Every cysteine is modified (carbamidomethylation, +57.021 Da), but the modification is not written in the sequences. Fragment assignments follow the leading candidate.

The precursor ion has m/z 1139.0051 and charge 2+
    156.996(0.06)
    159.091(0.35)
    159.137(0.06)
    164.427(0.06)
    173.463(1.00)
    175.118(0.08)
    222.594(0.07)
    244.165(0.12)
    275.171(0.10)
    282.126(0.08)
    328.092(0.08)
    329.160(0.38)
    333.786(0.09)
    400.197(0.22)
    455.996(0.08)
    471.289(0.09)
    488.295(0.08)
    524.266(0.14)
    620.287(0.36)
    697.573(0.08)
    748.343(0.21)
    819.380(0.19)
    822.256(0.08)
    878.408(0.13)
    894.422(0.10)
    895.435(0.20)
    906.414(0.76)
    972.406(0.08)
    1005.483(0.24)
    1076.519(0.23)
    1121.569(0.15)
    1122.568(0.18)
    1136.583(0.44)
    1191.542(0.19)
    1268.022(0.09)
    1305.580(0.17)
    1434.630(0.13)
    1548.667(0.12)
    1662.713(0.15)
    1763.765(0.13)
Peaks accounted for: 275.171 [y(2) +QK], 620.287 [y(5) +TDE], 748.343 [y(6) +Q], 819.380 [y(7) +A], 906.414 [y(8) +S], 1005.483 [y(9) +V], 1076.519 [y(10) +A], 1191.542 [y(11) +D], 1305.580 [y(12) +N], 1434.630 [y(13) +E], 1548.667 [y(14) +N], 1662.713 [y(15) +N], 1763.765 [y(16) +T], 329.160 [b(3) +AAW], 400.197 [b(4) +A], 972.406 [b(9)], 159.091 [imm(W)]
Suggested sequence: AAWANTNNENDAVSAQTDEQK
Match confidence: confident, 99%
Other contenders: none
Elemental formula: C92H141N29O39; Monoisotopic mass: 2275.9941 Da; Error: +0.7 ppm; Explained intensity: 53%; Bonds covered: 15 of 20; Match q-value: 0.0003; Observed mass: 2275.996 Da

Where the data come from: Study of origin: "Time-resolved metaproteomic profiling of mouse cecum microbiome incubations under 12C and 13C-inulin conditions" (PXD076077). Protease used: trypsin. Peptides were fragmented with HCD and the spectra were recorded on Orbitrap Fusion.